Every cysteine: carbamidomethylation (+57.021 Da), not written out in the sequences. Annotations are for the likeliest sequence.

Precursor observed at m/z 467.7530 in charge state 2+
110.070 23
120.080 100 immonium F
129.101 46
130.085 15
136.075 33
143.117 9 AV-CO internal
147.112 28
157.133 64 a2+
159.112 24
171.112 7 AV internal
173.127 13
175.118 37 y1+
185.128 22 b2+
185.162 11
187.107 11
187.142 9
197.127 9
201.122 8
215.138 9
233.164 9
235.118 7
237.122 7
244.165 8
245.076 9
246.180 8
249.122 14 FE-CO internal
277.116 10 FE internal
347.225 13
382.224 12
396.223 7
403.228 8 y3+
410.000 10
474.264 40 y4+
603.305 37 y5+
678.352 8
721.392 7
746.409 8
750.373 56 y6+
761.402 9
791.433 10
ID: ALFEAVER
Certainty: 99%
PTMs: none | Calculated mass: 933.4920 Da | Mass error: -0.6 ppm | Share of listed intensity explained: 52% | Cleavages seen: 5 of 7 | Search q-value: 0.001 | Measured neutral mass: 933.491 Da
Likely interfering peptide: VKHPSEIVNVGDEITVK, 4+, precursor 466.76. Ions: 147.112 y1+ | 246.180 y2+ | 347.225 y3+ | 678.352 b6+ | 761.402 y7+ | 791.433 b7+

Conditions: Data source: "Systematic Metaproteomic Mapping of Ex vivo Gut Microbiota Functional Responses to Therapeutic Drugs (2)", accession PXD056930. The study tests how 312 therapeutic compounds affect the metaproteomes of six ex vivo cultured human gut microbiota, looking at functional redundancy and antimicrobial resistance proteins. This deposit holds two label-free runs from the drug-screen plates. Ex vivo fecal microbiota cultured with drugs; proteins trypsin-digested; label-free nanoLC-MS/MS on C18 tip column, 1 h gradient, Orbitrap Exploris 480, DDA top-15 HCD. Conditions of this sample: organism: human gut metagenome; material: feces (ex vivo cultured gut microbiota). Digested with trypsin. Fragmentation by HCD; spectra measured on Orbitrap Exploris 480.